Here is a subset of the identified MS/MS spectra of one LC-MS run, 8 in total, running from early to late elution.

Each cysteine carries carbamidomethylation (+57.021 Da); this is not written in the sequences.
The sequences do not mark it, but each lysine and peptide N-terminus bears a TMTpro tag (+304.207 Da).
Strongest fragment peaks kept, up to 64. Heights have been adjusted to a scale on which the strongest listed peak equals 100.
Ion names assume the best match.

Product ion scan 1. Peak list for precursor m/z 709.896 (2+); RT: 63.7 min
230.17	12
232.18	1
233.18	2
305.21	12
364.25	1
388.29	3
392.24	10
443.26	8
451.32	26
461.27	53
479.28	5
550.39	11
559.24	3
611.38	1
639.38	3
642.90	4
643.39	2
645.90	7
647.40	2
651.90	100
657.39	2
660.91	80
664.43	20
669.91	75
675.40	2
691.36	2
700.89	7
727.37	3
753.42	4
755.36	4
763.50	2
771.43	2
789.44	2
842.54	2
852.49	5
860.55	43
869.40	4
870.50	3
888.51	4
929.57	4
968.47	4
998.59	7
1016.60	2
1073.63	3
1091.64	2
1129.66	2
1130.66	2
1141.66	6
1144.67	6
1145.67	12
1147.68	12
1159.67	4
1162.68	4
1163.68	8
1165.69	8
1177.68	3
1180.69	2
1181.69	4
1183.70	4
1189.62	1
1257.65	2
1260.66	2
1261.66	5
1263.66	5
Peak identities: intact tag at 305.21; a1+ at 364.25; b1+ at 392.24; y1+ at 451.32; b2-H3PO4+ at 461.27; y2+ at 550.39; b2+ at 559.24; y3-NH3+ at 647.40; b4-H3PO4+ at 657.39; precursor-H3PO4++ at 660.91; y3+ at 664.43; precursor-H2O++ at 700.89; a4+ at 727.37; b4+ at 755.36; y4+ at 763.50; b5-H3PO4+ at 771.43; y5+ at 860.55; b5+ at 869.40; b6-H3PO4+ at 870.50; y6-H3PO4+ at 929.57; b6+ at 968.47
Top hit: SS[Phospho]PVNVK
Match probability: 0.99
Theoretical neutral mass: 1417.7827 Da
Precursor neutral mass: 1417.777 Da

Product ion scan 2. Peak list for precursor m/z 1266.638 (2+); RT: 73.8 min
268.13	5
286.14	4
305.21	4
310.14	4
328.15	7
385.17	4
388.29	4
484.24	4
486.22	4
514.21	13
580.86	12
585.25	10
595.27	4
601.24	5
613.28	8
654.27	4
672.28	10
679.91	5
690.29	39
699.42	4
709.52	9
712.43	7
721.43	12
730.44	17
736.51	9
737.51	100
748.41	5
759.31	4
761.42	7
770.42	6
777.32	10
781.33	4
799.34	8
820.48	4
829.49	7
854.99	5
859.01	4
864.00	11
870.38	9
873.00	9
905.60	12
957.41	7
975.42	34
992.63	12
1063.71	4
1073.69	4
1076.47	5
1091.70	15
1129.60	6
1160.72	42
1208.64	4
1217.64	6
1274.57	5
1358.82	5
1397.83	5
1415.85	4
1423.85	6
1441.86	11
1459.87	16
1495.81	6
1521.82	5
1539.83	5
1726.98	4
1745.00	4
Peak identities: int(PTS-H2O) at 268.13; int(PTS) at 286.14; intact tag at 305.21; int(PTE-H2O) at 310.14; int(PTE) at 328.15; int(PTEG) at 385.17; int(PTSPT) at 484.24; int(PTEGE) at 514.21; int(PTEGEA) at 585.25; int(PTSPTE) at 613.28; y7-H2O+ at 672.28; y7+ at 690.29; a1+ at 709.52; b9-H3PO4++ at 730.44; b1+ at 737.51; y8-H2O+ at 759.31; b9-H2O++ at 770.42; y8+ at 777.32; b11-H3PO4++ at 829.49; b12-H3PO4++ at 873.00; b3+ at 905.60; y10-H2O+ at 957.41; y10+ at 975.42; b4+ at 992.63; a5+ at 1063.71; b5-H2O+ at 1073.69; y11+ at 1076.47; b5+ at 1091.70; b17-H3PO4++ at 1129.60; b6-H3PO4+ at 1160.72; precursor-H3PO4++ at 1217.64; y13+ at 1274.57; b8-H3PO4+ at 1358.82; b9-H3PO4+ at 1459.87; b9-H2O+ at 1539.83; b12-H3PO4+ at 1745.00
Top hit: KPASVS[Phospho]PTTPTSPTEGEAS
Match probability: 0.99
Theoretical neutral mass: 2531.2653 Da
Precursor neutral mass: 2531.261 Da

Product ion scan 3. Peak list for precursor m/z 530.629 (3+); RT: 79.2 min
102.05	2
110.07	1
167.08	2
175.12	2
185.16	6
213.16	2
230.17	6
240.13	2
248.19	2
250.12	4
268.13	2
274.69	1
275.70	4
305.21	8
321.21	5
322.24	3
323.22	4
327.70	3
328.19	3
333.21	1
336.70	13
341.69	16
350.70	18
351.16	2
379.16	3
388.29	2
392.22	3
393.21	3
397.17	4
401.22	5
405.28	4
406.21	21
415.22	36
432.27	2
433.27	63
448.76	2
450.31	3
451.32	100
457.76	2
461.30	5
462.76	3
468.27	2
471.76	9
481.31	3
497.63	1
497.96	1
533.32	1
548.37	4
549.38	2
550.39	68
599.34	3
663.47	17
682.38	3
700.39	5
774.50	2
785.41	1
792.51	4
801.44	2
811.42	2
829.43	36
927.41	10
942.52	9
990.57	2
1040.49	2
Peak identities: immonium E at 102.05; int(LV-CO) at 185.16; int(LV) at 213.16; y2++ at 275.70; intact tag at 305.21; a1+ at 405.28; b1+ at 433.27; y1+ at 451.32; y2+ at 550.39; b3-H3PO4+ at 599.34; y3+ at 663.47; b4-H3PO4+ at 700.39; y4-H2O+ at 774.50; y4+ at 792.51; b5-H3PO4+ at 829.43; b5+ at 927.41; b6-H3PO4+ at 942.52; b6+ at 1040.49
Top hit: QPS[Phospho]TELVK
Match probability: 0.85
Alternative assignments: QPST[Phospho]ELVK, probability 0.10
The peaks do not settle the modification site.
Theoretical neutral mass: 1588.8723 Da
Precursor neutral mass: 1588.865 Da

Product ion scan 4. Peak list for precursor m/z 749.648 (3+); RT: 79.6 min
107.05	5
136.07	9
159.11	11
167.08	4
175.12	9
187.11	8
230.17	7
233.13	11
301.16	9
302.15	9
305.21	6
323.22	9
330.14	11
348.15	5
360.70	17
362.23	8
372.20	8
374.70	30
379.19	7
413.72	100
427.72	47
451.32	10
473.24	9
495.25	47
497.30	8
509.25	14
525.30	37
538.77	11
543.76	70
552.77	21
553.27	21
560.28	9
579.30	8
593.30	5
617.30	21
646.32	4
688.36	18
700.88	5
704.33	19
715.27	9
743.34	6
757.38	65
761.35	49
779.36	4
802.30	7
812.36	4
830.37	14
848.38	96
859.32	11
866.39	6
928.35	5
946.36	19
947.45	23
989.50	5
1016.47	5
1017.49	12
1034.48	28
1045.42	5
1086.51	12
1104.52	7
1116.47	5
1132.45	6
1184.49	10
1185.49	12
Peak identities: immonium Y at 136.07; int(SV-CO) at 159.11; y1+ at 175.12; int(SV) at 187.11; y3-H3PO4+ at 301.16; intact tag at 305.21; int(PYS-H2O) at 330.14; int(PYS) at 348.15; b1+ at 362.23; y4-H3PO4+ at 372.20; y5-H3PO4+ at 473.24; a2+ at 497.30; b2+ at 525.30; y6-H3PO4+ at 560.28; y7-H3PO4+ at 617.30; b3+ at 688.36; y8-H3PO4+ at 704.33; y7+ at 715.27; b4-H3PO4+ at 757.38; y9-H3PO4+ at 761.35; y8+ at 802.30; y10-H3PO4+ at 848.38; y9+ at 859.32; y10-H2O+ at 928.35; y10+ at 946.36; y11-H3PO4+ at 947.45; b6-H3PO4+ at 1017.49; y12-H3PO4+ at 1034.48; y11+ at 1045.42; b7-H3PO4+ at 1104.52; y12+ at 1132.45; b7-H2O+ at 1184.49; b7-H2O+ isotope at 1185.49
Top hit: GYYS[Phospho]PYSVSGSGSTAGS[Phospho]R
Match probability: 0.95
Theoretical neutral mass: 2245.9255 Da
Precursor neutral mass: 2245.922 Da

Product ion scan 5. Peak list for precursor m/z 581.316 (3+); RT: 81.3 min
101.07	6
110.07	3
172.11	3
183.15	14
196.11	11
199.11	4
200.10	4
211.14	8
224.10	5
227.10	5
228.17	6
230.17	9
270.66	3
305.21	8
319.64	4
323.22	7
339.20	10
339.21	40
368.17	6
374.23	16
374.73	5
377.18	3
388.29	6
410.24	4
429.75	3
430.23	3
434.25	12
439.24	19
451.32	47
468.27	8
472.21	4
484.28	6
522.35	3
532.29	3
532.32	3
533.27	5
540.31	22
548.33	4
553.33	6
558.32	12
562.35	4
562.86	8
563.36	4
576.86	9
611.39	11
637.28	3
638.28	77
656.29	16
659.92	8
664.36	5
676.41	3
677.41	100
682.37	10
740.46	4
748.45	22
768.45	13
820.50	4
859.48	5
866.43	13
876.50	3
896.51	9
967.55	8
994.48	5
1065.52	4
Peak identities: immonium Q at 101.07; int(QA-CO) at 172.11; int(PL-CO) at 183.15; int(PE-CO) at 199.11; int(QA) at 200.10; int(PL) at 211.14; int(PE) at 227.10; intact tag at 305.21; int(PLQ) at 339.20; y3++ at 339.21; y4++ at 374.73; int(PLQA) at 410.24; y5-H2O++ at 429.75; y1+ at 451.32; b1+ at 472.21; b3-H3PO4+ at 558.32; y2-H2O+ at 562.35; b3-H2O+ at 638.28; b3+ at 656.29; y3+ at 677.41; y4+ at 748.45; b5-H3PO4+ at 768.45; y5-NH3+ at 859.48; b5+ at 866.43; y5+ at 876.50; b6-H3PO4+ at 896.51; b7-H3PO4+ at 967.55; b6+ at 994.48; b7+ at 1065.52
Top hit: S[Phospho]PSPLQAPEK
Match probability: 0.99
Theoretical neutral mass: 1740.9308 Da
Precursor neutral mass: 1740.926 Da

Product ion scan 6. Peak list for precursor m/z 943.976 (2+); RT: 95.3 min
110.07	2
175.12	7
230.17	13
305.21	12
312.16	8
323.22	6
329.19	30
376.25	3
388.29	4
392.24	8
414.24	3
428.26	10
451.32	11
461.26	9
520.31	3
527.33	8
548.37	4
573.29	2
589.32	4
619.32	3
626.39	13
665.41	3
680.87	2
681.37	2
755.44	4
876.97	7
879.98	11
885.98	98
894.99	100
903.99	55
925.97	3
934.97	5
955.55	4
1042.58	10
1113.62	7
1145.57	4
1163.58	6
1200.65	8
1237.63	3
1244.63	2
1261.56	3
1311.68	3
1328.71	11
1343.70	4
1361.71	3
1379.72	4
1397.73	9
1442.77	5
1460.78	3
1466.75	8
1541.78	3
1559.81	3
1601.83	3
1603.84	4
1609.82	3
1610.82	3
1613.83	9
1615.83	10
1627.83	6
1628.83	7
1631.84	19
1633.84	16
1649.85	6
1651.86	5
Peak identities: y1+ at 175.12; intact tag at 305.21; y3-NH3+ at 312.16; y3+ at 329.19; b1+ at 392.24; y4+ at 428.26; b2-H3PO4+ at 461.26; y5+ at 527.33; b3-H3PO4+ at 589.32; y6+ at 626.39; y7+ at 755.44; precursor-H3PO4++ at 894.99; precursor-H2O++ at 934.97; y9+ at 955.55; y10+ at 1042.58; y11+ at 1113.62; b9-H3PO4+ at 1163.58; y12+ at 1200.65; b9+ at 1261.56; y13-NH3+ at 1311.68; y13+ at 1328.71; b11-H3PO4+ at 1361.71; y14-H3PO4+ at 1397.73; b12-H3PO4+ at 1460.78
Top hit: SS[Phospho]QSASSLEVVVPGR
Match probability: 0.98
Theoretical neutral mass: 1885.9471 Da
Precursor neutral mass: 1885.937 Da

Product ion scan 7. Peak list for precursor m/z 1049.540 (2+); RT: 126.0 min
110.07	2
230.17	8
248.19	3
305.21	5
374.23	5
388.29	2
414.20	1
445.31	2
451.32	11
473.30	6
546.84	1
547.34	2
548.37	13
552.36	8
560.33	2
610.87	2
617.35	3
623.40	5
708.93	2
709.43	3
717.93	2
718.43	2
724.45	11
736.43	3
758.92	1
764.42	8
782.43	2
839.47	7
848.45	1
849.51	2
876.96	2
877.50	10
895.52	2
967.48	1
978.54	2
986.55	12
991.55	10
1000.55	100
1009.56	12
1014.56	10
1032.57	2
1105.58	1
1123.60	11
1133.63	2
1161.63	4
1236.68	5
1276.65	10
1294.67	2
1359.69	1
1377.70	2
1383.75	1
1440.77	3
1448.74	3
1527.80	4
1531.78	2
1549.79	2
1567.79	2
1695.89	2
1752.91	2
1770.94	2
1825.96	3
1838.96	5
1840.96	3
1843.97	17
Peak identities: immonium H at 110.07; intact tag at 305.21; y1+ at 451.32; b2-H3PO4+ at 473.30; y2+ at 552.36; b3-H3PO4+ at 560.33; b4-H3PO4+ at 617.35; y3+ at 623.40; y4+ at 724.45; b5-H3PO4+ at 764.42; y5+ at 839.47; b6-H3PO4+ at 877.50; y6+ at 986.55; precursor-H3PO4++ at 1000.55; b7-H3PO4+ at 1014.56; y7-H2O+ at 1105.58; y7+ at 1123.60; b8-H3PO4+ at 1161.63; y8+ at 1236.68; b9-H3PO4+ at 1276.65; b10-H3PO4+ at 1377.70; y9+ at 1383.75; y10+ at 1440.77; b11-H3PO4+ at 1448.74; y11+ at 1527.80; b12-H3PO4+ at 1549.79
Top hit: S[Phospho]VSGFLHFDTATK
Match probability: 0.99
Theoretical neutral mass: 2097.0793 Da
Precursor neutral mass: 2097.065 Da

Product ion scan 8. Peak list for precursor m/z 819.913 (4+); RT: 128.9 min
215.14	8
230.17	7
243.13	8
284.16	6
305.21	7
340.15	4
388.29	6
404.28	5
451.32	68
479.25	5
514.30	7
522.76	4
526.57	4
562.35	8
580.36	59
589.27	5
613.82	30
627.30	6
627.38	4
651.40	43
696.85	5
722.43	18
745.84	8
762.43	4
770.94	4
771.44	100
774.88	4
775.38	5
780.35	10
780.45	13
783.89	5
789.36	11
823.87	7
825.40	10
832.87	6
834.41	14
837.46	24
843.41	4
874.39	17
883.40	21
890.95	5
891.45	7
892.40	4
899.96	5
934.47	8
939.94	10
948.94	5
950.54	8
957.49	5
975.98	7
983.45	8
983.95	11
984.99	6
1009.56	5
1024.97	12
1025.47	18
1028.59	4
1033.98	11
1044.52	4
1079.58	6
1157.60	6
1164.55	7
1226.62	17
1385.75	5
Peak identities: int(TL) at 215.14; int(LE) at 243.13; intact tag at 305.21; b1+ at 404.28; y1+ at 451.32; b6++ at 479.25; b7++ at 522.76; y2-H2O+ at 562.35; y2+ at 580.36; b9-H3PO4++ at 613.82; y3+ at 651.40; y4+ at 722.43; b11-H2O++ at 745.84; b12-H2O++ at 789.36; b13-H2O++ at 832.87; y5+ at 837.46; b14-H3PO4++ at 843.41; b14-H2O++ at 883.40; b14++ at 892.40; b15-H3PO4++ at 899.96; b15-H2O++ at 939.94; b15++ at 948.94; y6+ at 950.54; b6+ at 957.49; b16-H2O++ at 983.45; b16-H2O++ isotope at 983.95; b17-H2O++ at 1033.98; b7+ at 1044.52; y7+ at 1079.58; b8+ at 1157.60; b9-H3PO4+ at 1226.62
Top hit: VVSHDDSLS[Phospho]PSSSTLSTLELDAAEK
Match probability: 0.99
Theoretical neutral mass: 3275.6307 Da
Precursor neutral mass: 3275.623 Da

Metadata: TMT-labelled peptides enriched for phosphopeptides (pS/pT/pY), fractionated, analysed by LC-MS with a 180 min gradient. Sample conditions: fraction: 6. For digestion, trypsin was used. Fragmentation type: HCD.